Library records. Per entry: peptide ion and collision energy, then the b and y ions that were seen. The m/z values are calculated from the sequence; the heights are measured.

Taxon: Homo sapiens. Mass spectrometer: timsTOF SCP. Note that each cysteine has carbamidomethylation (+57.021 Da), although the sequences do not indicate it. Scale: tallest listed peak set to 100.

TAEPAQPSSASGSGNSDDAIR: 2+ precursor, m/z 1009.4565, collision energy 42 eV
359.240	54% y3
470.225	100% b5
474.267	88% y4
589.294	83% y5
598.283	67% b6
782.368	19% b8
869.400	70% b9
991.444	30% y10
1078.476	46% y11
1420.630	36% y15

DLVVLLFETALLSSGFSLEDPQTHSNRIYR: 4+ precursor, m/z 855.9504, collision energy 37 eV
229.118	61% b2
328.187	40% b3
404.725	45% y6++
427.255	100% b4
451.266	28% y3
540.339	42% b5
636.334	45% y10++
653.423	26% b6
758.369	33% y12++
800.492	3% b7
814.911	35% y13++
858.427	26% y14++
929.534	25% b8
931.961	34% y15++
960.472	37% y16++
1003.988	19% y17++
1047.504	35% y18++
1101.619	22% b10
1104.046	36% y19++
1160.588	26% y20++
1196.106	31% y21++
1271.660	16% y10

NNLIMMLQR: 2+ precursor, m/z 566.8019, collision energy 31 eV
229.093	44% b2
342.177	56% b3
416.262	19% y3
455.261	36% b4
547.302	100% y4
678.343	58% y5
791.427	33% y6
904.511	37% y7

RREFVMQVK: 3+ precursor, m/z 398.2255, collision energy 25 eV
295.164	24% b4++
344.698	28% b5++
374.240	16% y3
410.218	44% b6++
474.248	100% b7++
505.280	16% y4
523.782	42% b8++
589.320	25% b4
688.389	25% b5
751.417	17% y6
947.488	17% b7

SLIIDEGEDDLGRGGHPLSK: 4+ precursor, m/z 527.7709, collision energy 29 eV
314.207	31% b3
347.229	29% y3
427.292	26% b4
444.282	86% y4
511.299	41% y10++
542.318	40% b5
568.812	63% y11++
626.326	100% y12++
638.362	56% y6
671.361	22% b6
690.847	74% y13++
719.358	98% y14++
832.897	47% b16++
841.392	91% y16++
897.935	52% y17++
1251.644	30% y12